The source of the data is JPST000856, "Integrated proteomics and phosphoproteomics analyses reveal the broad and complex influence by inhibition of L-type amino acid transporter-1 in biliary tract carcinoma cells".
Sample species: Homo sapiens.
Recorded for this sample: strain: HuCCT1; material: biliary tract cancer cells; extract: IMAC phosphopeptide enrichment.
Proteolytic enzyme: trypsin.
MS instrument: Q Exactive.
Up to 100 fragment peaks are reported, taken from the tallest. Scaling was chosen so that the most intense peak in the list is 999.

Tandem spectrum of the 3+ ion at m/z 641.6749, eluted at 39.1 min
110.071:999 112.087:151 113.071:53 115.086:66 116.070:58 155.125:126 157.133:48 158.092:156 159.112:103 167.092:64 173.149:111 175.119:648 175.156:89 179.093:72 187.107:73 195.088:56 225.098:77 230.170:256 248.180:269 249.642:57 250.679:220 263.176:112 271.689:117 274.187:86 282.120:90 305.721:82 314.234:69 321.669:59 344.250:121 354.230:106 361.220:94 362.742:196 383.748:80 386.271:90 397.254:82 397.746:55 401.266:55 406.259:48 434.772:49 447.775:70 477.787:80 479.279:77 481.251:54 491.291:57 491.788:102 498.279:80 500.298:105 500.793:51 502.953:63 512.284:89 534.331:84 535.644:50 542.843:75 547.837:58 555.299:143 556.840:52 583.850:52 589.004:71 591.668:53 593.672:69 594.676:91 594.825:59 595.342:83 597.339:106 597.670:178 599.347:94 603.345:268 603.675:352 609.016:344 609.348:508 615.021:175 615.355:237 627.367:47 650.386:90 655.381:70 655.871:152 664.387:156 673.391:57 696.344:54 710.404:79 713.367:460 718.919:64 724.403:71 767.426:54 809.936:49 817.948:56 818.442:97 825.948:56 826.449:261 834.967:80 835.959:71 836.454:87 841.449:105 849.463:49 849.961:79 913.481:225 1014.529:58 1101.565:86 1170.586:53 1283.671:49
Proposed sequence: [TMT6plex]-RRLS[Phospho]STSLASGHSVR
How sure: confident, 98%
Formula: C73[13C]4H137N27[15N]O27P
Error: -1.1 ppm
Matched intensity: 48%
Bonds covered: 13 of 14
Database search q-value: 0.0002
Observed mass: 1922.003 Da
Peak annotations: 110.071 is H immonium; 175.119 is y1; 609.348 is prec-H3PO4+++ 13C; 713.367 is y7; 609.016 is prec-H3PO4+++; 826.449 is y8; 230.170 is intact tag; 913.481 is y9; 362.742 is b4-H3PO4++; 664.387 is b11-H3PO4++; 158.092 is y1-NH3; 112.087 is R-NH3 immonium; 555.299 is y5; 271.689 is b2++; 263.176 is b2-NH3++; 500.298 is b7-H3PO4++; 361.220 is y3; 282.120 is int. SGH; 386.271 is b1; 274.187 is y2; 1101.565 is y11; 498.279 is y4; 321.669 is y6++; 1014.529 is y10; 249.642 is y4++; 696.344 is y7-NH3; 481.251 is y4-NH3; 1170.586 is y12-H3PO4; 556.840 is b8-H3PO4++; 1283.671 is y13-H3PO4; 406.259 is b5-H3PO4++